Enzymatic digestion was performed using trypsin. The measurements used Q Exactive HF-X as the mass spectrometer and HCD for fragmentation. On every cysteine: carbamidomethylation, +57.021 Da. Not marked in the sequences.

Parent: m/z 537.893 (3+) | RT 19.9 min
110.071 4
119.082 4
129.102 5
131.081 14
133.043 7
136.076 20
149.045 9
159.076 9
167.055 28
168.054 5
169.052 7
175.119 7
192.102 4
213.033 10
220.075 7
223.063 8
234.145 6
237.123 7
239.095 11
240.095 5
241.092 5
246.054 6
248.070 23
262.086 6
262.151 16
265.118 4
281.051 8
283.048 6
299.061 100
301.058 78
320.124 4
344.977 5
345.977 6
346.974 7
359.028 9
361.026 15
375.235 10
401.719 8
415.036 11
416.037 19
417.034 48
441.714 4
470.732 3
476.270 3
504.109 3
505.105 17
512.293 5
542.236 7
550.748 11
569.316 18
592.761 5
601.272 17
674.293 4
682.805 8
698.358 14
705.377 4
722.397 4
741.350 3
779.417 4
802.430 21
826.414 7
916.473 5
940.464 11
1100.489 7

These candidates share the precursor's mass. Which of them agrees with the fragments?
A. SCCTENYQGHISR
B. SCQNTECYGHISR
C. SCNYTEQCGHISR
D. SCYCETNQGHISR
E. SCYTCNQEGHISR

Best fit: E

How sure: 99%
Fragment ions:
110.071: imm(H)
133.043: imm(C(cam))
136.076: imm(Y)
175.119: y1
220.075: a2
248.070: b2
262.151: y2
375.235: y3
470.732: y8(2+)
512.293: y4
542.236: y9-NH3(2+)
550.748: y9(2+)
569.316: y5
592.761: y10-NH3(2+)
601.272: y10(2+)
674.293: y11-NH3(2+)
682.805: y11(2+)
698.358: y6
826.414: y7
940.464: y8
1100.489: y9
Likely also present: SANPTQLESK [z=2] - b2 159.076, y2 234.145, y4 476.270, y6 705.377, y7 802.430, y8 916.473